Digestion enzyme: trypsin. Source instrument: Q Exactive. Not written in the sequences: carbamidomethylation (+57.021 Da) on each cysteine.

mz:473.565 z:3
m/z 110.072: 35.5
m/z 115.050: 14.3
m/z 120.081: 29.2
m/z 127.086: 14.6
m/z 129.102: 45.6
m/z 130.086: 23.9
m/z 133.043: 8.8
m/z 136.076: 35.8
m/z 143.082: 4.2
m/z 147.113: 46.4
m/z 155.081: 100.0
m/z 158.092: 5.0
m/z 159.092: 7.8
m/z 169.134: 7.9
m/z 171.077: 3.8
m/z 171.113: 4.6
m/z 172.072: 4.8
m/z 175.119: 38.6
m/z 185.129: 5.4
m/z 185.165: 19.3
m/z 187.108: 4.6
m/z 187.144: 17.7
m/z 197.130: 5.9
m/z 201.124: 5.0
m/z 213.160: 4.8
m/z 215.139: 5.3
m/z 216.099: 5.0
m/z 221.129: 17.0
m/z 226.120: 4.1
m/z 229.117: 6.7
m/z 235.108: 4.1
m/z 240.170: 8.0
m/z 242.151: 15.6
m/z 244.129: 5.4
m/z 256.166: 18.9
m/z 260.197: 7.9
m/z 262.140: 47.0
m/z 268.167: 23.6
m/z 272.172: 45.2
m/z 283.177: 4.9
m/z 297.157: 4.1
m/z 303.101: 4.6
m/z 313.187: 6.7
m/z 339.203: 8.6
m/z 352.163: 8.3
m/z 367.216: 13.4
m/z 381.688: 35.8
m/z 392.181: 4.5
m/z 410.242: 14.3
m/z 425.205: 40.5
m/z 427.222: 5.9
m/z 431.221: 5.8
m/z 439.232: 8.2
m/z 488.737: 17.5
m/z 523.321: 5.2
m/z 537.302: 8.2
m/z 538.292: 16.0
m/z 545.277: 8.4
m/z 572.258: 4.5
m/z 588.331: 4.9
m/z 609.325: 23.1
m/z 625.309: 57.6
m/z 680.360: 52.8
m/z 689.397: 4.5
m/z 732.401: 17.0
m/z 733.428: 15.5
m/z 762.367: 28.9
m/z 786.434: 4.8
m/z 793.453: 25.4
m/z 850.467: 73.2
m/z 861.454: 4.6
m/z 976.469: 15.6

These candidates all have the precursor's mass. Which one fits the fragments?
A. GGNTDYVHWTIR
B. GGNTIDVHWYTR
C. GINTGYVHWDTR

B fits best. Matched ions (b and y): 3 for A, 11 for B and 5 for C.

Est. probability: 0.99
Peaks accounted for: y4 = 625.309, y1 = 175.119, immonium Y = 136.076, y5++ = 381.688, immonium H = 110.072, y5 = 762.367, y7++ = 488.737, y7 = 976.469, b2 = 115.050, y8++ = 545.277, int DVH = 352.163, y3 = 439.232, immonium W = 159.092, y6++ = 431.221, y1-NH3 = 158.092, b10++ = 572.258